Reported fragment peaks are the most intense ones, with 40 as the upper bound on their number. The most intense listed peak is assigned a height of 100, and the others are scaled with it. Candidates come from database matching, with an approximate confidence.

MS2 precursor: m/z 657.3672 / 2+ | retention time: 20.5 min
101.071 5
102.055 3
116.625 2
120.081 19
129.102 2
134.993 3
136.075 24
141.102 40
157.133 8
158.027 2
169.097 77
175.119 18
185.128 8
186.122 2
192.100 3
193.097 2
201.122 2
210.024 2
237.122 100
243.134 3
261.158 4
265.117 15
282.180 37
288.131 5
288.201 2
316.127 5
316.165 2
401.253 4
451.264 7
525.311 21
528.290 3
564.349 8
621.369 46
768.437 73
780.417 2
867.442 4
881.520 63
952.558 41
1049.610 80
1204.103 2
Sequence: TYPALFGLYLR
Est. probability: 99%
Lower-ranked matches: nothing close
Modified residues: none
Formula: C65H96N14O15
Error: +1.4 ppm
Intensity explained: 92%
Bonds covered: 9 of 10
Taxon: Dictyostelium discoideum
Stretches of unproven order: T1-Y2
Fragment matches:
120.081	F immonium
136.075	Y immonium
141.102	internal PA-CO
157.133	internal AL-CO
169.097	internal PA
175.119	y_1
185.128	internal AL
237.122	a_2
261.158	internal LF
265.117	b_2
282.180	internal PAL
288.201	y_2
451.264	y_3
525.311	y_9 2+
564.349	y_4
621.369	y_5
768.437	y_6
881.520	y_7
952.558	y_8
1049.610	y_9

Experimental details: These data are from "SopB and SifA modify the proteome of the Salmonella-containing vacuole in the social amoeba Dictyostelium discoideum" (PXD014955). The study covers Dictyostelium discoideum and Salmonella enterica subsp. enterica serovar Typhimurium str. 14028S. Recorded for this sample: fraction: gel slice 5. Digestion was done with trypsin. For these measurements the instrument was Q Exactive and fragmentation was done by HCD.